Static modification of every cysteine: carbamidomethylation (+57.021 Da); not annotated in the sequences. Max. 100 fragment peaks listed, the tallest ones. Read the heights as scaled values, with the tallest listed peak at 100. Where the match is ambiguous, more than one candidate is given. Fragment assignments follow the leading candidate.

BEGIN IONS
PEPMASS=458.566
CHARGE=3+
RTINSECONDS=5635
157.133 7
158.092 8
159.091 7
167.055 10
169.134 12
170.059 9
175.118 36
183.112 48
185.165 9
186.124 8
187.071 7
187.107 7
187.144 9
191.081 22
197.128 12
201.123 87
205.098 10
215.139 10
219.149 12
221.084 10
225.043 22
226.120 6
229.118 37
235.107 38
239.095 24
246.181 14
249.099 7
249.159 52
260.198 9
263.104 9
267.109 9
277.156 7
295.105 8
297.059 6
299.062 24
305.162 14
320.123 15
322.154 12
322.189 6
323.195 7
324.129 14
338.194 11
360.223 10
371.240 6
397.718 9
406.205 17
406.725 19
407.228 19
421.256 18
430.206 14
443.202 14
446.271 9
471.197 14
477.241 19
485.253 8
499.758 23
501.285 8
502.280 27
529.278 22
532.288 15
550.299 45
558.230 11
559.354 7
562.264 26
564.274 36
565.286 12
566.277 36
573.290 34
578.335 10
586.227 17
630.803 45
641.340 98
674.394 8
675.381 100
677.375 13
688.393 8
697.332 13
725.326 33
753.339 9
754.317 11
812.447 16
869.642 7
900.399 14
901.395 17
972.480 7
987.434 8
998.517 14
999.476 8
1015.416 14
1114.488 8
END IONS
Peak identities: 550.299 (y_4) | 175.118 (y_1) | 725.326 (b_5) | 562.264 (b_4) | 407.228 (y_6^2+ 13C) | 406.725 (y_6^2+) | 421.256 (y_3) | 532.288 (y_4-H2O) | 305.162 (y_2-NH3) | 697.332 (a_5) | 397.718 (y_6-H2O^2+) | 158.092 (y_1-NH3) | 322.189 (y_2)
Plausible peptides:
  FREEYVEVFR, probability 0.90
Molecular formula: C64H92N16O18
Calculated monoisotopic mass: 1372.6776 Da
From protein: Phosphoglycolate phosphatase (gph, O67359)
Protein's organism: Aquifex aeolicus
Order not fixed by the main ion series: F1-E4

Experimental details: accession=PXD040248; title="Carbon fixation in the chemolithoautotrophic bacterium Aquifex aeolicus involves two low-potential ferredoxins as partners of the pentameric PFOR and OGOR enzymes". The sample was prepared from Aquifex aeolicus. Protease: trypsin. Fragmentation was carried out by HCD, with Q Exactive as the instrument.